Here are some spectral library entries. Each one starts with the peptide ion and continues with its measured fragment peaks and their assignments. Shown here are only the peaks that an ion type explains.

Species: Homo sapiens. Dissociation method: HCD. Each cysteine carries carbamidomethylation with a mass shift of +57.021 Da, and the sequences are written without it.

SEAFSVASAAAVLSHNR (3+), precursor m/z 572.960
#1 120.081 41.2 "immonium F"
#2 159.076 4.2 "internal AS"
#3 159.113 16.3 "internal SV-CO"
#4 175.119 8.5 "y1"
#5 187.108 10.3 "internal SV"
#6 189.087 79.0 "a2"
#7 191.118 16.6 "internal AF-CO"
#8 212.103 5.1 "internal ASA-H2O"
#9 217.081 100.0 "b2"
#10 219.113 7.5 "internal AF"
#11 230.114 4.3 "internal ASA"
#12 258.145 6.8 "internal SVA"
#13 288.116 42.9 "b3"
#14 289.162 8.7 "y2"
#15 301.151 6.9 "internal ASAA"
#16 306.143 7.9 "internal AFS"
#17 426.223 5.3 "y3"
#18 513.253 59.3 "y4"
#19 548.797 46.6 "y11²⁺"
#20 598.331 17.7 "y12²⁺"
#21 626.335 55.5 "y5"
#22 641.847 20.9 "y13²⁺"
#23 715.378 7.2 "y14²⁺"
#24 725.407 48.6 "y6"
#25 750.901 24.6 "y15²⁺"
#26 796.440 65.2 "y7"
#27 867.474 70.4 "y8"
#28 938.520 40.1 "y9"
#29 1025.547 60.3 "y10"
#30 1096.581 50.6 "y11"
Posterior probability: 0.99

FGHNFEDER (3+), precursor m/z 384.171
#1 110.072 21.6 "immonium H"
#2 112.088 1.0 "immonium R-NH3"
#3 120.082 100.0 "immonium F"
#4 158.093 3.9 "y1-NH3"
#5 167.094 7.7 "internal GH-CO"
#6 175.120 28.8 "y1"
#7 195.089 27.2 "internal GH"
#8 252.112 7.6 "internal HN"
#9 286.152 8.3 "y2-H2O"
#10 287.136 4.3 "y2-NH3"
#11 304.163 88.7 "y2"
#12 309.132 7.0 "internal GHN"
#13 324.147 1.7 "b3-H2O"
#14 342.158 7.2 "b3"
#15 419.190 18.4 "y3"
#16 428.207 3.5 "a4"
#17 438.191 1.1 "b4-H2O"
#18 439.177 5.4 "b4-NH3"
#19 456.199 7.7 "b4"
#20 502.217 1.2 "y8²⁺"
#21 530.222 8.5 "y4-H2O"
#22 548.237 6.8 "y4"
#23 586.246 1.7 "b5-NH3"
#24 603.269 1.1 "b5"
#25 695.302 5.1 "y5"
#26 791.335 3.1 "y6-H2O"
#27 792.326 4.6 "y6-NH3"
#28 809.352 11.2 "y6"
Posterior probability: 0.99

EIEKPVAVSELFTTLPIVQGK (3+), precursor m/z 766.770
#1 120.081 12.1 "immonium F"
#2 129.102 4.2 "y1-H2O"
#3 143.118 23.6 "internal VA-CO"
#4 171.113 12.6 "internal VA"
#5 204.136 6.8 "y2"
#6 217.083 8.9 "internal SE"
#7 243.134 5.5 "b2"
#8 332.196 18.7 "y3"
#9 424.744 6.1 "b8-H2O²⁺"
#10 431.265 11.5 "y4"
#11 438.272 8.3 "internal PIVQ"
#12 532.786 10.2 "b10-H2O²⁺"
#13 543.323 7.4 "y10-H2O²⁺"
#14 641.400 100.0 "y6"
#15 696.391 8.9 "b6"
#16 754.486 11.8 "y7"
#17 855.531 30.3 "y8"
#18 956.576 28.4 "y9"
#19 1064.570 11.4 "b10-H2O"
#20 1082.577 31.3 "b10"
#21 1103.647 14.2 "y10"
#22 1195.659 11.0 "b11"
Posterior probability: 0.99

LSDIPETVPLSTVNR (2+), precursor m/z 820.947
#1 173.129 3.4 "a2"
#2 175.119 6.5 "y1"
#3 183.113 1.9 "b2-H2O"
#4 183.150 1.5 "internal IP-CO"
#5 199.108 4.0 "internal PE-CO"
#6 201.124 18.0 "b2"
#7 211.145 1.2 "internal IP"
#8 227.103 7.3 "internal PE"
#9 288.156 2.1 "a3"
#10 298.140 22.6 "b3-H2O"
#11 310.140 5.2 "internal PET-H2O"
#12 316.151 58.0 "b3"
#13 328.151 8.7 "internal PET"
#14 393.728 1.7 "y7²⁺"
#15 399.224 3.0 "internal PLST"
#16 401.240 22.3 "a4"
#17 413.204 2.1 "internal SDIP"
#18 427.220 7.0 "internal PETV"
#19 429.236 4.6 "b4"
#20 489.281 1.7 "y4"
#21 576.312 2.9 "y5"
#22 597.830 3.3 "y11-H2O²⁺"
#23 606.834 12.3 "y11²⁺"
#24 769.425 2.2 "y7-NH3"
#25 786.448 65.3 "y7"
#26 837.440 1.3 "b8-H2O"
#27 885.518 8.4 "y8"
#28 986.565 13.0 "y9"
#29 1115.609 7.7 "y10"
#30 1194.646 1.9 "y11-H2O"
#31 1195.647 2.3 "y11-H2O 13C"
#32 1212.661 100.0 "y11"
Posterior probability: 0.99